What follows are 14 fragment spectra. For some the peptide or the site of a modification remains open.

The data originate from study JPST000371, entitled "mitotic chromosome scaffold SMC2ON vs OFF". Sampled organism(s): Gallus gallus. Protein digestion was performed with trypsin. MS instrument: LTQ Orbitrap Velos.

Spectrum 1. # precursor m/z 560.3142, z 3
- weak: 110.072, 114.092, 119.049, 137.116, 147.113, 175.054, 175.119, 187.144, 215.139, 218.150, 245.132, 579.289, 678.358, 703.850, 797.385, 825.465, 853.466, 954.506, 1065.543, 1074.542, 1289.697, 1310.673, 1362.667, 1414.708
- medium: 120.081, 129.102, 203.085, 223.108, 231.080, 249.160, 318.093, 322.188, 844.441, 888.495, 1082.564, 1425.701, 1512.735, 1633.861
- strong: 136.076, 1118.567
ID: no peptide assigned

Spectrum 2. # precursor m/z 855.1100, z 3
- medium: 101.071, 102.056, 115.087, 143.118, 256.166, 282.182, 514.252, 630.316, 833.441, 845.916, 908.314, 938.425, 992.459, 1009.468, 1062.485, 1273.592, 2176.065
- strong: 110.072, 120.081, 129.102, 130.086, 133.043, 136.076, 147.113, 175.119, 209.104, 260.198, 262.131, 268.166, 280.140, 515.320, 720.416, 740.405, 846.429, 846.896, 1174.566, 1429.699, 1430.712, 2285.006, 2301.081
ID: AALEHGRYEFLNDENKENGIIK via the M+3 peak, 0.55; else AALEHGRYEFLNDEN(deam)KENGIIK via the M+2 peak, 0.10; else AALEHGRYEFLN(deam)DENKENGIIK via the M+2 peak, 0.10; else AALEHGRYEFLNDENKEN(deam)GIIK via the M+2 peak, 0.10
Protein's organism: Gallus gallus
Assignments, taking the likeliest candidate:
* 147.11 = y1
* 260.20 = y2
* 2176.07 = y18
* 256.17 = b3
* 514.25 = b9²⁺
* 1174.57 = b10
* 2301.08 = b20
* 129.10 = y1-H2O
* 130.09 = y1-NH3
* 115.09 = a2
* 102.06 = immonium E
* 110.07 = immonium H
* 120.08 = immonium F
* 136.08 = immonium Y

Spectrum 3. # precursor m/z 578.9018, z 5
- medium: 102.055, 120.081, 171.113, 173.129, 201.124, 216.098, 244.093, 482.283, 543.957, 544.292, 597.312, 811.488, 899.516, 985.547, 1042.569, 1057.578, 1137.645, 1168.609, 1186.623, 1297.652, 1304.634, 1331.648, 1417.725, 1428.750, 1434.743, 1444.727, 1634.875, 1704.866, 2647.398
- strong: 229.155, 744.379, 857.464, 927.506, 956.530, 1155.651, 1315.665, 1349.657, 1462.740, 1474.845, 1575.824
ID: (cam)-GEVTGHKRPENSLLEETVLFDHAVR, 0.40
Assignments:
* 482.28 = y4
* 597.31 = y5
* 744.38 = y6
* 857.46 = y7
* 956.53 = y8
* 1057.58 = y9
* 1186.62 = y10
* 1315.67 = y11
* 1428.75 = y12
* 2647.40 = y23
* 244.09 = b2
* 1349.66 = b12
* 1462.74 = b13
* 1575.82 = b14
* 1704.87 = b15
* 1168.61 = y10-H2O
* 1297.65 = y11-H2O
* 1331.65 = b12-H2O
* 1444.73 = b13-H2O
* 216.10 = a2
* 1434.74 = a13
* 171.11 = internal-AV
* 173.13 = internal-VT-CO
* 201.12 = internal-VT
* 102.06 = immonium E
* 120.08 = immonium F

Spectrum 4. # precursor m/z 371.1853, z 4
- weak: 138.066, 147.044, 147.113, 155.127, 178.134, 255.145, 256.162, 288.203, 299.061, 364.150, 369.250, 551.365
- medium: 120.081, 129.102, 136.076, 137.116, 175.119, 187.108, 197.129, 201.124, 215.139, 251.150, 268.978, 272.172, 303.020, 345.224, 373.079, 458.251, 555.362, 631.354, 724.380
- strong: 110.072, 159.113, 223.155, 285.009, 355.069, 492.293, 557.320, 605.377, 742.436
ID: no peptide assigned

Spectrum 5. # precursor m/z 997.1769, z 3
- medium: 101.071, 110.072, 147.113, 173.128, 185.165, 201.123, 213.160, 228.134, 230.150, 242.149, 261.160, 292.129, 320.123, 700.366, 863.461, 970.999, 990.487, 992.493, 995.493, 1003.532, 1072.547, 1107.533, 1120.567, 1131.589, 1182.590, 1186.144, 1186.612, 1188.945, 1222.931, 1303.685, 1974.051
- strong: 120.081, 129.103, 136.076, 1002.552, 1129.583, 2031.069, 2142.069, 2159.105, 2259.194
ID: IFESFEAEGFSVIQTSTLTEEGVIQVK via the M+1 peak, 0.35
Assignments:
* 147.11 = y1
* 1002.55 = y9
* 1303.69 = y12
* 261.16 = b2
* 129.10 = y1-H2O
* 101.07 = immonium Q
* 120.08 = immonium F

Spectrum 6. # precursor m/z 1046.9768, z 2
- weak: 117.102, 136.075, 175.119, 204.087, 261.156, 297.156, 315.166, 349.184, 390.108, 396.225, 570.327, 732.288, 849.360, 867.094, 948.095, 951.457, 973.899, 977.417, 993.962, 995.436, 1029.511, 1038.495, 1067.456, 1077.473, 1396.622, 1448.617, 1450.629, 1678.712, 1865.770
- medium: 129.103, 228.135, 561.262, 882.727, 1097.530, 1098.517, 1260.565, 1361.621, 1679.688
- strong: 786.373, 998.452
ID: VQSVDDSTYVPDPQPDSSR via the M+1 peak, 0.99
Intensity explained: 80%
Cleavages seen: 11 of 18
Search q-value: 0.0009
Protein's organism: Gallus gallus
Stretches of unproven order: V1-Q2, D5-S7, P11-D12, P13-Q14, P15-D16
Assignments:
* 175.12 = y1
* 349.18 = y3
* 561.26 = y5
* 786.37 = y7
* 998.45 = y9
* 1097.53 = y10
* 1260.57 = y11
* 1361.62 = y12
* 1678.71 = y15
* 228.14 = b2
* 315.17 = b3
* 995.44 = b9
* 297.16 = b3-H2O
* 396.23 = b4-H2O
* 977.42 = b9-H2O
* 1077.47 = b10-NH3
* 136.08 = immonium Y

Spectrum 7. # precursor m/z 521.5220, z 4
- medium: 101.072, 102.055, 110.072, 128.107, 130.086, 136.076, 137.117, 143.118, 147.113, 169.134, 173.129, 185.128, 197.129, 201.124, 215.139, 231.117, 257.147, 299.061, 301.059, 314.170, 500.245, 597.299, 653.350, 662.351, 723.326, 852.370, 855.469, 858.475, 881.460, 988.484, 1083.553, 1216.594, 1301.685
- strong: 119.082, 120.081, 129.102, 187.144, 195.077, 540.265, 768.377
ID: TLSENR(+10)PEEK(+8)LDLPEER(+10), 0.90
Precursor mass error: +0.1 ppm
Intensity explained: 32%
Cleavages seen: 7 of 16
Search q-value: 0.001
Protein's organism: Gallus gallus
Stretches of unproven order: T1-L2, S3-K10, P14-E15
Assignments:
* 185.13 = y1
* 314.17 = y2
* 540.27 = y4
* 653.35 = y5
* 768.38 = y6
* 881.46 = y7
* 215.14 = b2
* 197.13 = b2-H2O
* 187.14 = a2
* 102.06 = immonium E

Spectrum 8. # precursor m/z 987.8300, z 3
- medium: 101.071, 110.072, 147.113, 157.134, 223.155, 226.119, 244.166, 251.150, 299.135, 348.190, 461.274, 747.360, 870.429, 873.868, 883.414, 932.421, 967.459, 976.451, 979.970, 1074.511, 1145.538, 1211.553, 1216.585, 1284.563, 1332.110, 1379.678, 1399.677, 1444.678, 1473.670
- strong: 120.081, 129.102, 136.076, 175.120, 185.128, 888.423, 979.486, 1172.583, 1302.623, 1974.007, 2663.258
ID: ALLPQQSTYSLPQHLTYSPVC(cam)TNGER via the M+1 peak, 0.40; else NGFYLAFQDYGAC(cam)MSLLSVRVFFKK, 0.05
Assignments, taking the likeliest candidate:
* 175.12 = y1
* 932.42 = y8
* 979.97 = y17²⁺
* 2663.26 = y23
* 1332.11 = y23²⁺
* 888.42 = y23³⁺
* 185.13 = b2
* 1379.68 = y24-H2O²⁺
* 157.13 = a2
* 101.07 = immonium Q
* 110.07 = immonium H
* 136.08 = immonium Y

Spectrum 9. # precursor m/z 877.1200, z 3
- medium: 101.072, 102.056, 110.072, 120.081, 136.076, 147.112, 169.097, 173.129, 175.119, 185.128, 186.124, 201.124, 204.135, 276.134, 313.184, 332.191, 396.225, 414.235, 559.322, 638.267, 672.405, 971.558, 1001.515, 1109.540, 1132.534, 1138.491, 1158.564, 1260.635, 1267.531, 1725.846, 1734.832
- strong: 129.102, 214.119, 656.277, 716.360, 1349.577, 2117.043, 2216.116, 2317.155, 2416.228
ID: VNVTVDYIR(+10)PASTATDTVPAFSER(+10), 0.90
Precursor mass error: +3.2 ppm
Intensity explained: 64%
Cleavages seen: 8 of 23
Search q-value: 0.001
Protein's organism: Gallus gallus
Stretches of unproven order: V1-N2, Y7-I8, R9-V18, P19-E23
Assignments:
* 185.13 = y1
* 716.36 = y6
* 1725.85 = y16
* 1001.52 = y18²⁺
* 2117.04 = y19
* 2216.12 = y20
* 2317.16 = y21
* 2416.23 = y22
* 214.12 = b2
* 313.18 = b3
* 414.24 = b4
* 396.23 = b4-H2O
* 186.12 = a2
* 169.10 = internal-PA
* 173.13 = internal-VT-CO
* 201.12 = internal-VT
* 102.06 = immonium E
* 120.08 = immonium F
* 136.08 = immonium Y

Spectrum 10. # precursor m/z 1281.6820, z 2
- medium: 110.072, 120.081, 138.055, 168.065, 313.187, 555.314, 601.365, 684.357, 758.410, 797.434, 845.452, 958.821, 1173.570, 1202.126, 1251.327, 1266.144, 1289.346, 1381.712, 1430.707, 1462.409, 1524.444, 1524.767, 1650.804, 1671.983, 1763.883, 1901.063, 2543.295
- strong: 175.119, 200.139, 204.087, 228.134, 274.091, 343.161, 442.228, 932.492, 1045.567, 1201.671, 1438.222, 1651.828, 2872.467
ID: IGAAILEELGYQC(cam)QTGGVVAEILR via the M+2 peak, 0.60
Assignments:
* 175.12 = y1
* 601.37 = y5
* 1430.71 = y13
* 1650.80 = y15
* 1763.88 = y16
* 313.19 = b4
* 797.43 = b8

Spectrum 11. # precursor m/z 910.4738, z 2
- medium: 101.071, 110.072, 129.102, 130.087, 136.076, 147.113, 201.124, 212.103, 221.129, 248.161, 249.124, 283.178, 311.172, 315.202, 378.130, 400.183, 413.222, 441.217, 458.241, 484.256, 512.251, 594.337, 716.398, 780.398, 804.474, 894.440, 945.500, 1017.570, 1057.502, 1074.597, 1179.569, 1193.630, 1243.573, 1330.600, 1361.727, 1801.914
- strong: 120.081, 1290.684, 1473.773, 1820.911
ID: GSTAKDNQPSIMDILTK via the M+1 peak, 0.60
Assignments:
* 147.11 = y1
* 248.16 = y2
* 1017.57 = y9
* 129.10 = y1-H2O
* 130.09 = y1-NH3
* 441.22 = b9-H2O²⁺
* 101.07 = immonium Q

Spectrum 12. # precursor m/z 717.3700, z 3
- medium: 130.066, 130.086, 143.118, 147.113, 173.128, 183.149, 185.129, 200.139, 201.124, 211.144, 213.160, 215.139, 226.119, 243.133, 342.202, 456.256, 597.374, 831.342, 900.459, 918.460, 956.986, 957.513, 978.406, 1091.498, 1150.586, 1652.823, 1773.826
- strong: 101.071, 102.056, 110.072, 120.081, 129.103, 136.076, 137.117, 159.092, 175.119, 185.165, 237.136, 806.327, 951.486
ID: VHIFYIDYGNKETLPPSR via the M+1 peak, 0.50; else VHIFYIDYGN(deam)KETLPPSR, 0.05
Assignments, taking the likeliest candidate:
* 175.12 = y1
* 456.26 = y4
* 1652.82 = y14
* 900.46 = y15²⁺
* 956.99 = y16²⁺
* 237.14 = b2
* 102.06 = immonium E
* 110.07 = immonium H
* 120.08 = immonium F
* 136.08 = immonium Y

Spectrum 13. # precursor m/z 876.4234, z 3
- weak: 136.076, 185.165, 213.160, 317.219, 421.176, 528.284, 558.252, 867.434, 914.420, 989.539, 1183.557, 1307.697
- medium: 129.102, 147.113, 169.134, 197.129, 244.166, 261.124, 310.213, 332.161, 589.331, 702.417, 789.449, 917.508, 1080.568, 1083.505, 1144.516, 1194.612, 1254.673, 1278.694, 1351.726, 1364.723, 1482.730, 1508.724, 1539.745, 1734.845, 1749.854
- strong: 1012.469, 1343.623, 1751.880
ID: KEQEQEAATEPEENGLEEEVLPK via the M+1 peak, 0.60
Assignments:
* 147.11 = y1
* 244.17 = y2
* 1482.73 = y13
* 914.42 = b8
* 1144.52 = b10
* 129.10 = y1-H2O

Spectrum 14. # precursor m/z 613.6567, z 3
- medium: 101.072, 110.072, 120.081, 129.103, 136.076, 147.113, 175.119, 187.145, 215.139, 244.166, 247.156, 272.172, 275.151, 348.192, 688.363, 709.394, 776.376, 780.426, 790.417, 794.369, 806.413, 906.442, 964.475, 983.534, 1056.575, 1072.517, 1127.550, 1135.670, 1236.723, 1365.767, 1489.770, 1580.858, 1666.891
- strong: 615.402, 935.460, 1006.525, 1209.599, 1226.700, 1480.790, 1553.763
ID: GNSVDETGTSLIHVRPR via the M+1 peak, 0.99
Intensity explained: 21%
Cleavages seen: 7 of 16
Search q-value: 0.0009
Protein's organism: Gallus gallus
Stretches of unproven order: G1-N2, S3-V4, G8-R15
Assignments:
* 175.12 = y1
* 272.17 = y2
* 1135.67 = y10
* 1236.72 = y11
* 1365.77 = y12
* 1480.79 = y13
* 1666.89 = y15
* 110.07 = immonium H